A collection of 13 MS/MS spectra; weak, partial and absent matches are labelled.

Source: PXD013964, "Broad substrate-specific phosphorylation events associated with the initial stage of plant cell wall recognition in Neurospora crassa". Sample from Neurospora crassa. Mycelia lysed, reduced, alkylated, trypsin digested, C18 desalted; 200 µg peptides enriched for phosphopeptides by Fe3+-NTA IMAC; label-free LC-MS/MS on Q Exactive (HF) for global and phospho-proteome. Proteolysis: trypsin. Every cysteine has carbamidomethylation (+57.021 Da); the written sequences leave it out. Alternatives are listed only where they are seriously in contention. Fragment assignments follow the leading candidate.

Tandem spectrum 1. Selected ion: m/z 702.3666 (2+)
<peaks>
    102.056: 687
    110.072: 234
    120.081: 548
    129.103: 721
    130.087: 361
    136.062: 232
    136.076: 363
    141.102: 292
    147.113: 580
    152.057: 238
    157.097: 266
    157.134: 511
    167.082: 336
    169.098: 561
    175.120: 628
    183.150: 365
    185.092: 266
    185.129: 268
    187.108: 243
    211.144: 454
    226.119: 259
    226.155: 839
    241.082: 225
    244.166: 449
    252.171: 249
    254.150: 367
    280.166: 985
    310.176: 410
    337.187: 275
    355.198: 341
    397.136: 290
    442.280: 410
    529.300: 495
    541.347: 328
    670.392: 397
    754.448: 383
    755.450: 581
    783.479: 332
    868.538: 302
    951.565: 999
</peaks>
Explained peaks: {"y9": 951.565, "imm. E": 102.056, "y1": 175.120, "a3": 244.166, "y4": 442.280, "y6": 670.392, "b3-H2O": 254.150, "b4-H3PO4": 355.198, "y7": 783.479, "y5": 541.347}
Likeliest peptide: ASIT(+79.97)PAIEVPAVR, 60% / AS(+79.97)ITPAIEVPAVR, 40%
Same sequence; the site is what is uncertain.
Source protein: GTP binding protein (bud4, U9W4W6); Protein positions: 604-616; Taxon: Neurospora crassa

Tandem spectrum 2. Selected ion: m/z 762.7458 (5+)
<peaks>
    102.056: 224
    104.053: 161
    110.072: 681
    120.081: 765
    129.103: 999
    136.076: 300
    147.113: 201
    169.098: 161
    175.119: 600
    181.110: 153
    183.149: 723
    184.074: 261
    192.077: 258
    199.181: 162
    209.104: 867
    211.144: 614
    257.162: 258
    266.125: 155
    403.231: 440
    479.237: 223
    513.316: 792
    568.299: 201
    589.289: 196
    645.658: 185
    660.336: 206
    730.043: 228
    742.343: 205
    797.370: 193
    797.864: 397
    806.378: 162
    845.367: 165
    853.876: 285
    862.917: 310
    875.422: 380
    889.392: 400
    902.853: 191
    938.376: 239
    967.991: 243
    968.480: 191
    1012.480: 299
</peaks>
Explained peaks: {"b2": 209.104, "int(PL-CO)": 183.149, "imm. H": 110.072, "int(PL)": 211.144, "y1": 175.119, "y3": 403.231, "b17-H3PO4 2+": 889.392, "y14-NH3 2+": 797.864, "y8": 875.422, "y15 2+": 862.917, "y9": 1012.480, "b16-H3PO4 2+": 853.876, "y17 2+": 967.991, "b17 2+": 938.376, "imm. E": 102.056, "b5": 479.237, "y6": 660.336, "y13 2+": 742.343, "y5": 589.289, "y14-H2O 2+": 797.370, "b16 2+": 902.853, "y17 3+": 645.658, "y14 2+": 806.378, "int(AP)": 169.098, "b3": 266.125, "a2": 181.110}
Likeliest peptide: AHGNVEEIRAS(+79.97)TDNDDAPLLQDVEQHNTAADVER, 55% / AHGNVEEIRAST(+79.97)DNDDAPLLQDVEQHNTAADVER, 35%
Same sequence; the site is what is uncertain.
Source protein: V-type proton ATPase subunit a (vph-1, Q01290); Protein positions: 149-182; Taxon: Neurospora crassa

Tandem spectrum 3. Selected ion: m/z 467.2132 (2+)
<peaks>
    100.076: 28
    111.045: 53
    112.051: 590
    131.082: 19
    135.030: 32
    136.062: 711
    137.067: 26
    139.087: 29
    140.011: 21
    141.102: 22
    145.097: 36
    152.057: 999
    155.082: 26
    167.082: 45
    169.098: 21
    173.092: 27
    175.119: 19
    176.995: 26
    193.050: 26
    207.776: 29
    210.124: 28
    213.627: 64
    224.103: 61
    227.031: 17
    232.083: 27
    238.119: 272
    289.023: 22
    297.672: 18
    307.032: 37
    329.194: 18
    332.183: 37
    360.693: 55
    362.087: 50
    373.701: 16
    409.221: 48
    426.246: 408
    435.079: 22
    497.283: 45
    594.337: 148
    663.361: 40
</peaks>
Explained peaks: {"y4": 426.246, "y6": 594.337, "y4 2+": 213.627, "y4-NH3": 409.221, "y5": 497.283, "y7-H3PO4": 663.361, "y7-H3PO4 2+": 332.183, "a2": 145.097, "b2": 173.092, "b2-H2O": 155.082, "y1": 175.119, "y6 2+": 297.672, "y3": 329.194}
Likeliest peptide: ATS(+79.97)PAPGPR, 99%
Elemental formula: C36H61N12O15P; Intensity explained: 22%; Source protein: Rho-GTPase-activating protein 8 (NCU09537, Q7S2C4); Protein positions: 723-731; Taxon: Neurospora crassa

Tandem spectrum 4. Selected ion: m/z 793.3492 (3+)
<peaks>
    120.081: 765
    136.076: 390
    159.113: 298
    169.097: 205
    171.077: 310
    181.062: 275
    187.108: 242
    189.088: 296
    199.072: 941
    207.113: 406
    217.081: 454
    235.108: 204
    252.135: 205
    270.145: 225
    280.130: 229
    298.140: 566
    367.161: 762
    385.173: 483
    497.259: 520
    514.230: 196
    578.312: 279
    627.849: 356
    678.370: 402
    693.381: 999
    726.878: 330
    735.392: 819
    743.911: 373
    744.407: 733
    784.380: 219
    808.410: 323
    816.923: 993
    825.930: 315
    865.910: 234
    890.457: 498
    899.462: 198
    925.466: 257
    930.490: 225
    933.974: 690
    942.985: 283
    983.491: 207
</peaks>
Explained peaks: {"y7": 693.381, "b2-H3PO4": 199.072, "imm. F": 120.081, "y15-H3PO4 2+": 744.407, "b3-H3PO4": 298.140, "y5": 497.259, "b4-H3PO4": 385.173, "int(SF-CO)": 207.113, "imm. Y": 136.076, "y16-H3PO4 2+": 825.930, "int(VS-CO)": 159.113, "y18-H3PO4 2+": 942.985, "int(VS)": 187.108, "y16-H2O 2+": 865.910, "y10-H3PO4": 930.490, "y15-H2O 2+": 784.380, "int(PA)": 169.097, "int(SF)": 235.108, "y17-H3PO4 2+": 899.462}
Likeliest peptide: ES(+79.97)VSFYNTVSRPAS(+79.97)PVGGHRA, 40% / ESVS(+79.97)FYNTVSRPAS(+79.97)PVGGHRA, 30% / another sequence or form, 30%
Same sequence; the site is what is uncertain.

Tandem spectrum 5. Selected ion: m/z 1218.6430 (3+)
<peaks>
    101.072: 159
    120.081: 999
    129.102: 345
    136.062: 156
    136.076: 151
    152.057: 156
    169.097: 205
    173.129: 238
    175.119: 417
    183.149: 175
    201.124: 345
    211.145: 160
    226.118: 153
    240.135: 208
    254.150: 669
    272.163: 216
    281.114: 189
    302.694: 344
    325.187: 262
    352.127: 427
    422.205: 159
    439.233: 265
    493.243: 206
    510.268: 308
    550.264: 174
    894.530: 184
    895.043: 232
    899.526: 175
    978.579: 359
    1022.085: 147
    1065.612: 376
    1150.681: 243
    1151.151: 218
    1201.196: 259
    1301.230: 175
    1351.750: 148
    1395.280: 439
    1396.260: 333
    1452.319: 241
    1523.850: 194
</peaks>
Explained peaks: {"b3-H3PO4": 254.150, "y28 2+": 1395.280, "b3": 352.127, "y1": 175.119, "y21 2+": 1065.612, "y19 2+": 978.579, "int(SI)": 201.124, "b6-H3PO4": 510.268, "b5-H3PO4": 439.233, "b4-H3PO4": 325.187, "y24 2+": 1201.196, "int(SI-CO)": 173.129, "int(LTG)": 272.163, "int(PA)": 169.097, "y31 2+": 1523.850, "y17 2+": 894.530, "y9": 899.526, "int(PI-CO)": 183.149, "y26 2+": 1301.230, "int(PI)": 211.145, "imm. Q": 101.072, "int(QP)": 226.118, "y27 2+": 1351.750, "y20 2+": 1022.085}
Likeliest peptide: S(+79.97)LAANAGSISTSLTGISSPAPIRPTQPVPIGGISLSR, 90%
Elemental formula: C155H266N45O54P; Intensity explained: 60%; Source protein: Uncharacterized protein (NCU05491, Q7S6U8); Protein positions: 183-219; Taxon: Neurospora crassa

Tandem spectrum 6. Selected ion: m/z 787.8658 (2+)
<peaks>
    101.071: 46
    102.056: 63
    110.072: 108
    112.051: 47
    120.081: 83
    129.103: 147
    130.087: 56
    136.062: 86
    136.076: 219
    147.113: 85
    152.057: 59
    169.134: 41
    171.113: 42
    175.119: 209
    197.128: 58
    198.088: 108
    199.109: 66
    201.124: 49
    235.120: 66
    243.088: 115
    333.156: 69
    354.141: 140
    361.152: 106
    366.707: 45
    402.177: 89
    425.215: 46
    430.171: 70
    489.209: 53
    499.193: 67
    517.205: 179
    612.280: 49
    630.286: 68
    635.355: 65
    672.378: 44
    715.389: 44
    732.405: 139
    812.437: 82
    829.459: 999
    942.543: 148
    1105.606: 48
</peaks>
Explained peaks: {"y7": 829.459, "imm. Y": 136.076, "y1": 175.119, "y8": 942.543, "y6": 732.405, "y7-NH3": 812.437, "y5": 635.355, "int(IS)": 201.124, "y9": 1105.606, "y3": 425.215}
Likeliest peptide: SS(+79.97)TGGYLPPPISYR, 35% / SST(+79.97)GGYLPPPISYR, 30% / S(+79.97)STGGYLPPPISYR, 30%
Same sequence; the site is what is uncertain.
Source protein: Nuclear migration protein (NCU03621, Q1K7R2); Protein positions: 1240-1253; Taxon: Neurospora crassa

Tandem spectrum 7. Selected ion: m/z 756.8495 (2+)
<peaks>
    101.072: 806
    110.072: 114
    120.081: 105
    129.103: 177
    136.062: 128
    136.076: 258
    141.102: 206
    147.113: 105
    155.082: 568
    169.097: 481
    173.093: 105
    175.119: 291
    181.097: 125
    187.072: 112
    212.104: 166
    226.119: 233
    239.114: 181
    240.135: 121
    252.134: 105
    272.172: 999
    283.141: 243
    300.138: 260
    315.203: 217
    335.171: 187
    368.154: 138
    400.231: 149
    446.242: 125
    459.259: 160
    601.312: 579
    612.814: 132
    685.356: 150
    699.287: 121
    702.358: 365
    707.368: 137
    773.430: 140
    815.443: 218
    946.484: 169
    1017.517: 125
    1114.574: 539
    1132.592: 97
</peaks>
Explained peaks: {"y2": 272.172, "imm. Q": 101.072, "y5-H3PO4": 601.312, "b2-H2O": 155.082, "y10-H3PO4": 1114.574, "int(PA)": 169.097, "y6-H3PO4": 702.358, "y1": 175.119, "int(PAM)": 300.138, "imm. Y": 136.076, "b3-H2O": 283.141, "int(QP)": 226.119, "y7-H3PO4": 815.443, "int(PA-CO)": 141.102, "y8-H3PO4": 946.484, "y9-H3PO4": 1017.517, "y5": 699.287, "b2": 173.093}
Likeliest peptide: ATQPAMLTPYS(+79.97)PR, 99%
Elemental formula: C63H102N17O22PS; Intensity explained: 68%; Source protein: C2H2-type domain-containing protein (NCU06487, Q7RYI7); Protein positions: 228-240; Taxon: Neurospora crassa

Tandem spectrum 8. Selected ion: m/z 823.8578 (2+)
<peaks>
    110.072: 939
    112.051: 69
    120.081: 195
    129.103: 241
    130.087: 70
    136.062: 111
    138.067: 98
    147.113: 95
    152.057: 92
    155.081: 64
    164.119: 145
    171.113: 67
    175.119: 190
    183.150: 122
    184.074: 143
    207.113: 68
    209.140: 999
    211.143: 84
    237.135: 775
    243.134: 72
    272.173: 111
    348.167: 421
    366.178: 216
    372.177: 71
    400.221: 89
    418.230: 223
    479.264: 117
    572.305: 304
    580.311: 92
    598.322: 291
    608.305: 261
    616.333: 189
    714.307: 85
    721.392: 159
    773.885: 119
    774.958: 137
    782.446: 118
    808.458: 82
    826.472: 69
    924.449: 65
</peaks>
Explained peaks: {"y1": 175.119}
Likeliest peptide: SLLT(+79.97)S(+79.97)PPSGMLPMR, 25% / S(+79.97)LLTS(+79.97)PPSGMLPMR, 25% / S(+79.97)LLT(+79.97)SPPSGMLPMR, 5% / another sequence or form, 45%
Same sequence; the site is what is uncertain.

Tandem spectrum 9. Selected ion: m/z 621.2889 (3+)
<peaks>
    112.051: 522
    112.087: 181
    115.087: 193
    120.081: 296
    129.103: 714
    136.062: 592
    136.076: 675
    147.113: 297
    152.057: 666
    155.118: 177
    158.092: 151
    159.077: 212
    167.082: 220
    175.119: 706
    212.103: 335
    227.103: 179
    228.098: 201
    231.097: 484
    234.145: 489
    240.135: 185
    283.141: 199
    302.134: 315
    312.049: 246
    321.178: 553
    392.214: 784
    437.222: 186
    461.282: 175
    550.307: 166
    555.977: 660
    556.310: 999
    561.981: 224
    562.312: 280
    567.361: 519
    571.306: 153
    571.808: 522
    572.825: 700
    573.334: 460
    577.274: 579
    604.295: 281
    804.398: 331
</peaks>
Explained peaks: {"y1": 175.119, "imm. Y": 136.076, "imm. R-NH3": 112.087, "y1-NH3": 158.092}
Likeliest peptide: YDYARS(+79.97)PQAAVQGISR, 50% / YDY(+79.97)ARSPQAAVQGISR, 10% / another sequence or form, 40%
Same sequence; the site is what is uncertain.

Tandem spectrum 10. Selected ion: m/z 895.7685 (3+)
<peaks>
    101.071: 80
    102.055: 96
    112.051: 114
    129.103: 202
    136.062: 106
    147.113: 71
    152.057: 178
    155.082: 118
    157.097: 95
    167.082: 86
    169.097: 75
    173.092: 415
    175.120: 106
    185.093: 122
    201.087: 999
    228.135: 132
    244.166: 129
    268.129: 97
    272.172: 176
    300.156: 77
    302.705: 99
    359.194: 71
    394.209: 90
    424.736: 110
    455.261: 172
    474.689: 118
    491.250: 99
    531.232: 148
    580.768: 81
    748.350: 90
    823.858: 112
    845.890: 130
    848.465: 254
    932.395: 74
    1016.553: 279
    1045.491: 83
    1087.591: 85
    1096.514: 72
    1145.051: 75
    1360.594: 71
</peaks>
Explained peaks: {"y11": 1016.553, "y9": 848.465, "y1-H2O": 129.103, "y4": 455.261, "b9-H3PO4 2+": 531.232, "y4 2+": 228.135, "y2": 244.166, "b8-H3PO4 2+": 474.689, "y9 2+": 424.736, "int(PGPAA)": 394.209, "y12": 1087.591, "b10-H3PO4 2+": 580.768, "imm. Q": 101.071, "y1": 147.113}
Likeliest peptide: S(+79.97)RQGS(+79.97)QNQLVVQIAPAPGPAAPNPK, 90%
Elemental formula: C109H183N35O40P2; Intensity explained: 34%; Source protein: Chromodomain-helicase-DNA-binding protein 4 (crf7-1, Q7S7G9); Protein positions: 1461-1485; Taxon: Neurospora crassa

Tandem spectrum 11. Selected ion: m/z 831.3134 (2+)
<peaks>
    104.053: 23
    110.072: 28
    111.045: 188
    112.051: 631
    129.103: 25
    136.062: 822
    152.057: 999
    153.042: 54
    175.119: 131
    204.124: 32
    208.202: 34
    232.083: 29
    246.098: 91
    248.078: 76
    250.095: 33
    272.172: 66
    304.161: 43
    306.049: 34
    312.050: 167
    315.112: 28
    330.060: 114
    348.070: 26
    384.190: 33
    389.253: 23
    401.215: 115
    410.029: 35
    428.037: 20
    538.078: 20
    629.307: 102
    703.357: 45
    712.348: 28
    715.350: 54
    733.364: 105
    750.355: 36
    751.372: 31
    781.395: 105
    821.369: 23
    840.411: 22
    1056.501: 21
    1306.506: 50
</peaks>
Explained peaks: {"y1": 175.119, "y3": 389.253, "y7": 821.369}
Likeliest peptide: TS(+79.97)PSDSGEDDSDTIR, 25% / TSPSDS(+79.97)GEDDSDTIR, 20% / TSPS(+79.97)DSGEDDSDTIR, 10% / T(+79.97)SPSDSGEDDSDTIR, 5% / another sequence or form, 40%
Same sequence; the site is what is uncertain.

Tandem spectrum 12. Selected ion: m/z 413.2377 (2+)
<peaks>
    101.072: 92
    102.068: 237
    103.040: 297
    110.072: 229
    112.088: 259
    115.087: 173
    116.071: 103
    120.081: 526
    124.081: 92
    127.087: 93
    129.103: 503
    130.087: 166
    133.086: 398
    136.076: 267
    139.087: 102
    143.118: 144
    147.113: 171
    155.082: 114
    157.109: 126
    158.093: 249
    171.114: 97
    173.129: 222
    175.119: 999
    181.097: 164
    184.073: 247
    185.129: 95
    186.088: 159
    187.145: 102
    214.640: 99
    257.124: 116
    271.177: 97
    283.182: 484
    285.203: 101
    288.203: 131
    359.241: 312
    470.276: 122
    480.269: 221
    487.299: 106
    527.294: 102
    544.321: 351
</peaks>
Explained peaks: {"y1": 175.119, "imm. R-NH3": 112.088, "y1-NH3": 158.093, "imm. H": 110.072, "y1-H2O": 157.109}
Likeliest peptide: KHGKAER, 60% / another sequence or form, 40%

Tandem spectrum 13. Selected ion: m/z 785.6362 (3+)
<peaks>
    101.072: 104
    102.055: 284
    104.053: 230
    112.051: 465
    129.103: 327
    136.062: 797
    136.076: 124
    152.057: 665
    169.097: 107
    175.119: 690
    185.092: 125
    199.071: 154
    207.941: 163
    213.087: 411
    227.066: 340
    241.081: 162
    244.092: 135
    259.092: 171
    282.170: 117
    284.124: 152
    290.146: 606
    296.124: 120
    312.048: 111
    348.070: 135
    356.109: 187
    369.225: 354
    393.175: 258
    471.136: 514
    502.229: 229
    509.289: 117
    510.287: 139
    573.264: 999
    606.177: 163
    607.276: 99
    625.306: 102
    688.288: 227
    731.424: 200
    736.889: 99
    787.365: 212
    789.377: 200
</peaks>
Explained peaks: {"y5": 573.264, "y1": 175.119, "y2": 290.146, "b2-H2O": 213.087, "a1": 102.055, "y7 2+": 393.175, "imm. M": 104.053, "y4": 502.229, "y6": 688.288, "b5-H2O": 606.177, "int(PDA)": 284.124}
Likeliest peptide: ETT(+79.97)PDVGSANEEEMPDAPDDR, 55% / ET(+79.97)TPDVGSANEEEMPDAPDDR, 25% / ETTPDVGS(+79.97)ANEEEMPDAPDDR, 5%
Same sequence; the site is what is uncertain.
Source protein: Paired amphipathic helix protein Sin3a (NCU02578, V5IRH1); Protein positions: 1070-1090; Taxon: Neurospora crassa